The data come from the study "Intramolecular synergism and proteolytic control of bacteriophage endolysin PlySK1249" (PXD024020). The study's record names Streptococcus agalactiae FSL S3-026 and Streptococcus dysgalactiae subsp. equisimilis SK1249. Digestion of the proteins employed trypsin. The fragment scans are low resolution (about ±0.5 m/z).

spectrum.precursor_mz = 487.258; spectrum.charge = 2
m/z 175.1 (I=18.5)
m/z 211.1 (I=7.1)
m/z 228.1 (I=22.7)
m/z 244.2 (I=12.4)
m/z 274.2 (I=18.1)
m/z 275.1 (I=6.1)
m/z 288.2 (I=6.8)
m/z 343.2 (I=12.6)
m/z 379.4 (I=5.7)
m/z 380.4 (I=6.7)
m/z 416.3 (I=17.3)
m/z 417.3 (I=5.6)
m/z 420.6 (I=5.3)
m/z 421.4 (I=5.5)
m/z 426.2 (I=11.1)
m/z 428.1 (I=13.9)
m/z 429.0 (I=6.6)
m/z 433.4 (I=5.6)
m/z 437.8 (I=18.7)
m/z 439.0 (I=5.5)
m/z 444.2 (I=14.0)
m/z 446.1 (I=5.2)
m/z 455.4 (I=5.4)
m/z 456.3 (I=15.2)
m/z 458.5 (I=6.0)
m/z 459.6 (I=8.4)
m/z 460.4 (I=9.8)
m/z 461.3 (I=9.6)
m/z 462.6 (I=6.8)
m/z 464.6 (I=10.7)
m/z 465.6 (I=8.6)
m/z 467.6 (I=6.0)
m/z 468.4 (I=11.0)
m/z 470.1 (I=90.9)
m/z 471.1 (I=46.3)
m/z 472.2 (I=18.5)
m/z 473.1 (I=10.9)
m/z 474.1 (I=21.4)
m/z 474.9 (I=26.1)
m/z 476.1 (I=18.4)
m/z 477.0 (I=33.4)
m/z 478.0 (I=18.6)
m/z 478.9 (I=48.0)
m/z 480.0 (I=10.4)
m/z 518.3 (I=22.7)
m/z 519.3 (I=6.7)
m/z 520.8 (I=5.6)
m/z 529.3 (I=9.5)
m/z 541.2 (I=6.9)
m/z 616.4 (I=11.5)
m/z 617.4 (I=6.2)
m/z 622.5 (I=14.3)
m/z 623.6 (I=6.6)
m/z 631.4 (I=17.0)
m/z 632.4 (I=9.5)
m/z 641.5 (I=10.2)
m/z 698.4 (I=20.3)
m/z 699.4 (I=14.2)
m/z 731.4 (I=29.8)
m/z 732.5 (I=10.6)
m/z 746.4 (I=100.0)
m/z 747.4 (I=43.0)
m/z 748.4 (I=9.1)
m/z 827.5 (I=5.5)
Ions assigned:
y(2) +QK	275.1
y(4) +GW	518.3
y(5) +I	631.4
y(6) +D	746.4
y(7)^2+ +Q	437.8
b(2) +VQ	228.1
b(3) +D	343.2
b(4) +I	456.3
b(7) +GWQ	827.5
y(3)-NH3	444.2
b(2)-NH3	211.1
y(4) M+1	519.3
y(6) M+1	747.4
Best hit: VQDIGWQK, confident, 99%
Modified residues: none | Elemental formula: C44H68N12O13 | Calculated mass: 972.5029 Da | Explained intensity: 28% | Cleavages seen: 6 of 7 | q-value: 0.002 | Stretches of unproven order: G5-W6